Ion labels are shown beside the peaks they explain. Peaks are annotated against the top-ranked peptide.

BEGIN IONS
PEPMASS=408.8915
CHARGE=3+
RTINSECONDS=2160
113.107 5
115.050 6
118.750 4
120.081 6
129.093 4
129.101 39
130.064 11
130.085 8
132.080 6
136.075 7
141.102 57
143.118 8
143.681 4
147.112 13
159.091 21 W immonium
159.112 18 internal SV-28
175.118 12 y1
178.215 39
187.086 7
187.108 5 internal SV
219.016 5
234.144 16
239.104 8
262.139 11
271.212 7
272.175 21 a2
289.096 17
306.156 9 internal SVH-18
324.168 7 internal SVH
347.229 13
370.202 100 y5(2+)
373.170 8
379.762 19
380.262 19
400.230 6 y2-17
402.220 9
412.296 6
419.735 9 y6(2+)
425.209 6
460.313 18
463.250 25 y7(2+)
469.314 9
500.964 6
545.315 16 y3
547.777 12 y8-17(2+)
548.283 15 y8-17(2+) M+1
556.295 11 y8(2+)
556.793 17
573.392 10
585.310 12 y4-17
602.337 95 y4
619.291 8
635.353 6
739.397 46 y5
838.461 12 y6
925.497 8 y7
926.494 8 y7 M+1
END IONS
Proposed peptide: LWSVHGQK(+114.04)R (secure)
Chemical formula: C54H85N19O14
Intensity explained: 51%
Cleavages seen: 7 of 8
Protein: Cell division control protein 45 homolog (CDC45, O75419)

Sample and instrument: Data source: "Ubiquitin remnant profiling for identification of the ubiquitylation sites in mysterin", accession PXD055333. The sample was obtained from Homo sapiens. Sample conditions: strain: HEK293T; material: cells; genotype: mysterin RING finger mutant (H4014N) overexpression; extract: K-ε-GG ubiquitin remnant peptide enrichment. Cleavage enzyme: trypsin. The instrument in this experiment was Orbitrap Fusion Lumos; ions were fragmented by HCD.